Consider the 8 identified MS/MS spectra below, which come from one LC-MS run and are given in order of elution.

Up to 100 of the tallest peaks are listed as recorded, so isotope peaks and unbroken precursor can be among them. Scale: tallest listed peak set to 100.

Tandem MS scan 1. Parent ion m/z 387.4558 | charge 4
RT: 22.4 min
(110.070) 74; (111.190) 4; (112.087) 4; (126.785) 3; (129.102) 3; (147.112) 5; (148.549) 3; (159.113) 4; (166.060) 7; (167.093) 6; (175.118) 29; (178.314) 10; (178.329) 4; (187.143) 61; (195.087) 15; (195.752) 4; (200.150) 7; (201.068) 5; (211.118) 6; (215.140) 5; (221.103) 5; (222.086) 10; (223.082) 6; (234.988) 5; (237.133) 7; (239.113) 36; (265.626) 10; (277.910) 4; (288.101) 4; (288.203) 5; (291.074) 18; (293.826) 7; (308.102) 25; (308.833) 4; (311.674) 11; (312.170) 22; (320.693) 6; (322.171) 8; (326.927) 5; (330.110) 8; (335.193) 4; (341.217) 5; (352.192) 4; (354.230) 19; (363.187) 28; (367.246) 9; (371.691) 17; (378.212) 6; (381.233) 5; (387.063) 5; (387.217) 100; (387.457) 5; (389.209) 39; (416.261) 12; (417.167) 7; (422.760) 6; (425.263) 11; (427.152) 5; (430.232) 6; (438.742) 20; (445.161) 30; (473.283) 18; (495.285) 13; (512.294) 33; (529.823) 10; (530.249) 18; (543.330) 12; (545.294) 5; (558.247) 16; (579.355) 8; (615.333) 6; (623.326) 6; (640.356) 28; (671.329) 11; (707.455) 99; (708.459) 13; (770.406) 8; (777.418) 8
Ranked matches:
- RC[Trioxidation]HLLVHQSLHR [probable]
Elemental formula: C64H107N25O18S; Bond coverage: 9 of 11; Residues the ladder does not order: R1-C2, L10-H11
Peak labels:
imm(H): 110.070
y6^2: 389.209
y4: 512.294
b3: 445.161
y1: 175.118
y5: 640.356
b2: 308.102
y5-NH3^2: 312.170
y7^2: 438.742
b2-NH3: 291.074
a4: 530.249
b4: 558.247
y8^2: 495.285
b5: 671.329
y3: 425.263
y5-H2O^2: 311.674
b6: 770.406
y6: 777.418
internal-VH: 237.133
a3: 417.167
y7-NH3^2: 430.232
b3^2: 223.082
y5-NH3: 623.326
b3-H2O: 427.152
precursor^4: 387.457
imm(R-NH3): 112.087

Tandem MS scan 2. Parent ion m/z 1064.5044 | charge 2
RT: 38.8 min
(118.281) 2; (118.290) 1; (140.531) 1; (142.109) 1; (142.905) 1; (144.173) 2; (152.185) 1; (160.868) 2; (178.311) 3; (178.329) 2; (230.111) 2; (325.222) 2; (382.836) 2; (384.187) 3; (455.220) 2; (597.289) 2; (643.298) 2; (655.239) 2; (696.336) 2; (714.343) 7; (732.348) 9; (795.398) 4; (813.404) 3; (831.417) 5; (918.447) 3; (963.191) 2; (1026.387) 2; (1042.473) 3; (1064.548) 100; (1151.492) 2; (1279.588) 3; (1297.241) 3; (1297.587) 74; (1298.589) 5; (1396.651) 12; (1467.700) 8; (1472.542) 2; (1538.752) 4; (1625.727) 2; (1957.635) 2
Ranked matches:
- SGVASTSAAVPSASETQSAYEK [probable]
Elemental formula: C88H142N24O37; Bond coverage: 6 of 21; Residues the ladder does not order: S1-S7, P11-A13, S14-Q17, S18-K22
Peak labels:
y12: 1297.587
y13: 1396.651
b9: 732.348
y14: 1467.700
b9-H2O: 714.343
y12+i: 1298.589
b10: 831.417
y15: 1538.752
b10-H2O: 813.404
y9: 1042.473
b5-H2O: 384.187
y12-H2O: 1279.588
y5: 597.289
b8-H2O: 643.298

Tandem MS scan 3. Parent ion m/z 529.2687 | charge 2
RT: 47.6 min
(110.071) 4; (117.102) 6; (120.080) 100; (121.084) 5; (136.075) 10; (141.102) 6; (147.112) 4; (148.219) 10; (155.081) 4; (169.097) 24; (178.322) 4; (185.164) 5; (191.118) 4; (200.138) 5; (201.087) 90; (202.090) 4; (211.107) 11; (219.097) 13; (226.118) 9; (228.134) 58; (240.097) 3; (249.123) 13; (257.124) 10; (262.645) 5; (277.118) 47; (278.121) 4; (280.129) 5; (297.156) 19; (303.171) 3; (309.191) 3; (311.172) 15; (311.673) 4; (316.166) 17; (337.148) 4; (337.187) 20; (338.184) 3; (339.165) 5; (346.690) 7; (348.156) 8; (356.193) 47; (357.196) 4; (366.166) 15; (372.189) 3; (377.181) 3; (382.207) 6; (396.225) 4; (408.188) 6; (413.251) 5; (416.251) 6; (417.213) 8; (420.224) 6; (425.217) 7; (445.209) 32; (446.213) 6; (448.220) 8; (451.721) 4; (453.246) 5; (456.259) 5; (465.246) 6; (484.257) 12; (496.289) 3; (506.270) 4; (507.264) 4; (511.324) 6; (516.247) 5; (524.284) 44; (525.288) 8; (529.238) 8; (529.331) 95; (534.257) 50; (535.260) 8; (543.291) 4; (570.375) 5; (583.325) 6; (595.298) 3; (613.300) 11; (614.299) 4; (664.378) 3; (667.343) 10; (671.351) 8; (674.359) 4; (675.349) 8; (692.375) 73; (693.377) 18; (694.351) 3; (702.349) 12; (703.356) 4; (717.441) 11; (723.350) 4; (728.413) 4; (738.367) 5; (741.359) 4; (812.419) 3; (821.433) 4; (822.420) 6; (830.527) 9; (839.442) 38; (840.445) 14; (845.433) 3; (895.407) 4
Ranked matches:
- VQQPAPAFEA [confident]
Elemental formula: C48H72N12O15; Bond coverage: 6 of 9; Residues the ladder does not order: V1-Q2, P6-A7, E9-A10
Peak labels:
imm(F): 120.080
y2-H2O: 201.087
b7: 692.375
b2: 228.134
y5: 534.257
b3: 356.193
internal-FE: 277.118
b5: 524.284
b8: 839.442
internal-PAFE: 445.209
internal-PA: 169.097
internal-PAPA: 337.187
internal-QPA: 297.156
b7+i: 693.377
internal-PAF: 316.166
y3: 366.166
b8+i: 840.445
internal-FE-CO: 249.123
y2: 219.097
internal-PAPAF: 484.257
y7: 702.349
internal-PAPAFE: 613.300
b2-NH3: 211.107
internal-QQ: 257.124
internal-QP: 226.118
y3-H2O: 348.156
b5+i: 525.288
b7-NH3: 675.349
y5+i: 535.260
internal-QQPA: 425.217
internal-PA-CO: 141.102
b8-NH3: 822.420
internal-PAFE+i: 446.213
b3-NH3: 339.165
b4: 453.246
imm(F)+i: 121.084
y5-H2O: 516.247
a2: 200.138
b5-H2O: 506.270
internal-FE+i: 278.121
b3+i: 357.196
b7-H2O: 674.359
y7+i: 703.356
y2-H2O+i: 202.090
internal-PAPAFE+i: 614.299
b8-H2O: 821.433
b3-H2O: 338.184
a7: 664.378
a5: 496.289

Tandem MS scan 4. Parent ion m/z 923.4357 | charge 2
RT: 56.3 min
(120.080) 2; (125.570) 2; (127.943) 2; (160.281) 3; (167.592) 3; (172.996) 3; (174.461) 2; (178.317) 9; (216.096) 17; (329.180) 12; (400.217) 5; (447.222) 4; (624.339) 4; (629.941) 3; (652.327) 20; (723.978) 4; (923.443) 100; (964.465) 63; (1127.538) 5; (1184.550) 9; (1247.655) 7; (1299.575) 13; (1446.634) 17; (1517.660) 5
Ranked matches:
- SQLAFDGYPGSAPYSASK [probable]
Elemental formula: C83H120N20O28; Bond coverage: 8 of 17; Residues the ladder does not order: S1-Q2, P9-A12, P13-K18
Peak labels:
y10: 964.465
y6: 652.327
b2: 216.096
y14: 1446.634
y13: 1299.575
b3: 329.180
y12: 1184.550
b4: 400.217
y11: 1127.538
internal-LAFD: 447.222
imm(F): 120.080

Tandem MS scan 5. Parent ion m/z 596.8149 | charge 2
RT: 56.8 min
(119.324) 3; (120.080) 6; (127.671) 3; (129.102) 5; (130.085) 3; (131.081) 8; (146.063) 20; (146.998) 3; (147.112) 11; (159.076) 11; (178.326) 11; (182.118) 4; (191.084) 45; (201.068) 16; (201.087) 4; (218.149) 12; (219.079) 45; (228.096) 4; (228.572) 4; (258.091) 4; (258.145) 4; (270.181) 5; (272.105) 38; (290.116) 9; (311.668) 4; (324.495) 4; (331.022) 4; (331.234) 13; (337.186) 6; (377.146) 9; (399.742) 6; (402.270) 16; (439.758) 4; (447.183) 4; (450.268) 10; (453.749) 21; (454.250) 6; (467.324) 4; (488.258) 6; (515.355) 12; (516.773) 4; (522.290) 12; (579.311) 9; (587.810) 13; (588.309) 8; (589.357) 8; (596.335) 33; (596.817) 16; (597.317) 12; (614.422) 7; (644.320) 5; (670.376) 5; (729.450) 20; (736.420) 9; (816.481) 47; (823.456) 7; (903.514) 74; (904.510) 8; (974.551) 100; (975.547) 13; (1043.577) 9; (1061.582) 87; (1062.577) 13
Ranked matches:
- MSASSDVLALAK [confident]
Elemental formula: C50H89N13O18S; Bond coverage: 11 of 11; Residues the ladder does not order: none
Peak labels:
y10: 974.551
y11: 1061.582
y9: 903.514
y8: 816.481
a2: 191.084
b2: 219.079
b3-H2O: 272.105
y7: 729.450
precursor^2: 596.817
y4: 402.270
b2-H2O: 201.068
y10+i: 975.547
precursor-H2O^2: 587.810
y3: 331.234
y11+i: 1062.577
y2: 218.149
y5: 515.355
precursor^2+i: 597.317
y11-H2O^2: 522.290
internal-SA: 159.076
y1: 147.112
y11-H2O: 1043.577
b3: 290.116
b4: 377.146
y9+i: 904.510
precursor-H2O^2+i: 588.309
internal-SA-CO: 131.081
y6: 614.422
y8-H2O^2: 399.742
y1-H2O: 129.102
y1-NH3: 130.085

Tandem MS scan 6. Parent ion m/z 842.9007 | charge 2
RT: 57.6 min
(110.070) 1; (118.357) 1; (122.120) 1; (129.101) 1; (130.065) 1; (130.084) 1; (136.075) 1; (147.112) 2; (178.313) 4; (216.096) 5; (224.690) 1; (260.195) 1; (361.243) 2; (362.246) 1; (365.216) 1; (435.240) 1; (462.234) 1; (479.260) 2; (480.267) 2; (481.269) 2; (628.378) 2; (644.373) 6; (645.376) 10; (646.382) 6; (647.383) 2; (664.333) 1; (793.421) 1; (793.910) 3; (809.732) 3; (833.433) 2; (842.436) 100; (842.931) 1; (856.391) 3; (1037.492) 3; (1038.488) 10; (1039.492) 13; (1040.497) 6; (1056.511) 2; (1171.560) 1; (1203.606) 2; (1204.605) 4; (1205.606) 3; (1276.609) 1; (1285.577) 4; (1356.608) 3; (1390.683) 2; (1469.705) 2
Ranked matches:
- SQIANDSIFNTSTMR [probable]
Elemental formula: C69H113N21O26S; Bond coverage: 5 of 14; Residues the ladder does not order: S1-Q2, N5-D6, S7-I8, F9-R15
Peak labels:
y9-NH3: 1039.492
y9-H2O: 1038.488
y9-NH3+i: 1040.497
b2: 216.096
y11: 1285.577
y12: 1356.608
y7: 856.391
y9: 1056.511
y13: 1469.705
internal-SIFN: 462.234

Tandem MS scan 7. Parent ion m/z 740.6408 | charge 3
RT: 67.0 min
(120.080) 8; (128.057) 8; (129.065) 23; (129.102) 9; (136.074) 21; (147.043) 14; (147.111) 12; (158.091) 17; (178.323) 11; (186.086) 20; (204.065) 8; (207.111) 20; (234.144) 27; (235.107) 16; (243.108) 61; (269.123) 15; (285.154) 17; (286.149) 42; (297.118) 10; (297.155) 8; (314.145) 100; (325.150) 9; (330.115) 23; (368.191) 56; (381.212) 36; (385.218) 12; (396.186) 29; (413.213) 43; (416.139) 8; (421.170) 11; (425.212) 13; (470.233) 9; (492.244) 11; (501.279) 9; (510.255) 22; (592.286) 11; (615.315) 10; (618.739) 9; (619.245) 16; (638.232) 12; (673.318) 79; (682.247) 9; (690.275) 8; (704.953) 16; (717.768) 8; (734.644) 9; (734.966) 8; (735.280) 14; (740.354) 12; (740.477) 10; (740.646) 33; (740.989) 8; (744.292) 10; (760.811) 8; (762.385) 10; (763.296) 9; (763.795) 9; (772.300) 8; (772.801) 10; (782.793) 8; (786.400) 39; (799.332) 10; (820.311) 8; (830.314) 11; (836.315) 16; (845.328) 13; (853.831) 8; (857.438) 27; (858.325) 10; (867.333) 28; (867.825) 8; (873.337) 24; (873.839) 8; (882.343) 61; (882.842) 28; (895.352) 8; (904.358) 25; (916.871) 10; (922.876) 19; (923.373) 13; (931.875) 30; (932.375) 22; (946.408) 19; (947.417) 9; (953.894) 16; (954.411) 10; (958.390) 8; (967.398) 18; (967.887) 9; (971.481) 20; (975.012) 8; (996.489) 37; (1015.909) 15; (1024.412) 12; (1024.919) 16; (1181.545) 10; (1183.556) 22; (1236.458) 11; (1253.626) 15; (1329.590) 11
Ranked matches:
- GANAVGYTSYPDNAIYEFSK + an iron(III) ion in place of three protons (+52.911 Da) (site open) [probable]
Peak labels:
b4: 314.145
y5: 673.318
b3: 243.108
b5: 413.213
a4: 286.149
y6: 786.400
y3: 381.212
b5-NH3: 396.186
y14-NH3^2: 867.333
y7: 857.438
y2: 234.144
y15^2: 904.358
b2: 129.065
y4: 510.255
imm(Y): 136.074
internal-FS-CO: 207.111
y8: 971.481
internal-AN: 186.086
internal-NAV: 285.154
internal-AN-CO: 158.091
y16^2: 953.894
internal-FS: 235.107
y12-NH3^2: 735.280
a5: 385.218
y1: 147.111
y10: 1236.458
y4-H2O: 492.244
b4-NH3: 297.118
b6: 470.233
y1-H2O: 129.102
precursor-H2O^3: 734.644
y10^2: 618.739
precursor-NH3^3: 734.966
imm(F): 120.080
y15-H2O^2: 895.352

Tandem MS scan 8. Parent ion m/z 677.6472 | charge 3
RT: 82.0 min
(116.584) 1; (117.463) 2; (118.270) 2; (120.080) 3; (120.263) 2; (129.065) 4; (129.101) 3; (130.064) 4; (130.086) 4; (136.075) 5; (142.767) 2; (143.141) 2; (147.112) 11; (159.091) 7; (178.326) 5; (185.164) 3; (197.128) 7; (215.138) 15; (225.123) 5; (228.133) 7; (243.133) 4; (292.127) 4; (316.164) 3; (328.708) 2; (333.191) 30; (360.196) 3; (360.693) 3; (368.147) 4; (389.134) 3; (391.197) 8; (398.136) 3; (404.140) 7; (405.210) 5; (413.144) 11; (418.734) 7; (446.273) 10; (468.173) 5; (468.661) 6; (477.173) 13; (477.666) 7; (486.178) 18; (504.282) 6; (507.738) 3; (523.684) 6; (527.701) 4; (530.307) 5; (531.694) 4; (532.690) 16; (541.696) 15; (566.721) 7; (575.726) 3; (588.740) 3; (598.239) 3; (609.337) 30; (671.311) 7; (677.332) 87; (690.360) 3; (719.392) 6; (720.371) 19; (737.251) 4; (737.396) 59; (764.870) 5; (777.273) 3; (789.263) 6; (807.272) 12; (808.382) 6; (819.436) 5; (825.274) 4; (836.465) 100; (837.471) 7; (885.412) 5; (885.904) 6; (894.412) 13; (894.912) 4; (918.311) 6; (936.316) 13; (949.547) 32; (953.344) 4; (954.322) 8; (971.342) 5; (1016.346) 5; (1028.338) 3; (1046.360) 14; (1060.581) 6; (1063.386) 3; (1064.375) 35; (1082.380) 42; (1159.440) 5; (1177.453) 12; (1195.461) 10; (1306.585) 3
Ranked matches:
- ELGDSPSDEQIVQYIWK with an aluminium ion in place of three protons (+23.958 Da); the site is not settled [probable]
Peak labels:
y6: 836.465
y5: 737.396
b10: 1082.380
b10-H2O: 1064.375
y7: 949.547
y2: 333.191
y4: 609.337
y5-NH3: 720.371
a2: 215.138
b9-H2O: 936.316
b8-H2O: 807.272
b11-H2O: 1177.453
y1: 147.112
y3: 446.273
b11: 1195.461
b9: 954.322
internal-VQY: 391.197
imm(W): 159.091
internal-VQ: 228.133
y6+i: 837.471
y6^2: 418.734
y8-NH3: 1060.581
y15-H2O^2: 885.904
internal-IVQY: 504.282
imm(Y): 136.075
internal-QYI: 405.210
b2-H2O: 225.123
y6-NH3: 819.436
y1-NH3: 130.086
b2: 243.133
b8: 825.274
internal-QY: 292.127
y2-NH3: 316.164
y1-H2O: 129.101
y5-NH3^2: 360.693

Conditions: The study covers Yarrowia lipolytica and Rhodotorula toruloides. Sample conditions: strain: IFO0880; material: cells; method: label-free data-dependent acquisition, Orbitrap Fusion Lumos. Protein cleavage by trypsin. Which fragmentation method? HCD.